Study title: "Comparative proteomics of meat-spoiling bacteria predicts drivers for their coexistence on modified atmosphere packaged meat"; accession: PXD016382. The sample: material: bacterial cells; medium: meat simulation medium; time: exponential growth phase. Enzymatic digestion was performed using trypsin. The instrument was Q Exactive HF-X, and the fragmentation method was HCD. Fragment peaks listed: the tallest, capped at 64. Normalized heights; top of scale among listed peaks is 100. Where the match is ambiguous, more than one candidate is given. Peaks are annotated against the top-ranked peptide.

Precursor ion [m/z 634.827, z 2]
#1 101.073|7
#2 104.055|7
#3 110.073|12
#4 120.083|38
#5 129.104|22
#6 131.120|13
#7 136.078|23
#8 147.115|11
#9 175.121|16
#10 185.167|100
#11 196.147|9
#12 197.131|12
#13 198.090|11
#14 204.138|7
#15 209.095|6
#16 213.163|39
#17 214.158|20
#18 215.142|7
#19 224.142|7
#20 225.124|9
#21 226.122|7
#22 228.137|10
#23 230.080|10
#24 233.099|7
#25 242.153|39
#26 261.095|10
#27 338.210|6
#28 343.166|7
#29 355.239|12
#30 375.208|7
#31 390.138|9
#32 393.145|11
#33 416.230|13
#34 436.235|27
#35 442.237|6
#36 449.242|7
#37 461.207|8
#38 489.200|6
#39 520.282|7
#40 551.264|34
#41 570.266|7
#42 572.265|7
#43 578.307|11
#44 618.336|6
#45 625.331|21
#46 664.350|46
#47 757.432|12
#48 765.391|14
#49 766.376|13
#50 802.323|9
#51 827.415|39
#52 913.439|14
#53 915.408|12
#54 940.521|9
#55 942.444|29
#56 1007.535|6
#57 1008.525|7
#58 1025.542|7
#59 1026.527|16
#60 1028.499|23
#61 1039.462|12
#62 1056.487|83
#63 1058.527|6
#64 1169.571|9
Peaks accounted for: 175.121 is y1, 436.235 is y3, 551.264 is y4, 664.350 is y5, 827.415 is y6, 942.444 is y7, 1056.487 is y8, 1169.571 is y9, 213.163 is b2, 442.237 is b4, 1039.462 is y8-NH3, 185.167 is a2, 228.137 is int LN, 230.080 is int ND, 343.166 is int LND, 393.145 is int NDY, 120.083 is Imm-F, 136.078 is Imm-Y
Top candidate: VLNDYLDFNR (99%)
Modified residues: none
Calculated monoisotopic mass: 1267.6197 Da
Explained intensity: 52%
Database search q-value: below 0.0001
Source protein: QueT transporter family protein (CKN69_09025, A0A2R7ZVM2)
Position in protein: 150-159
Residues whose order the peaks leave open: F8-N9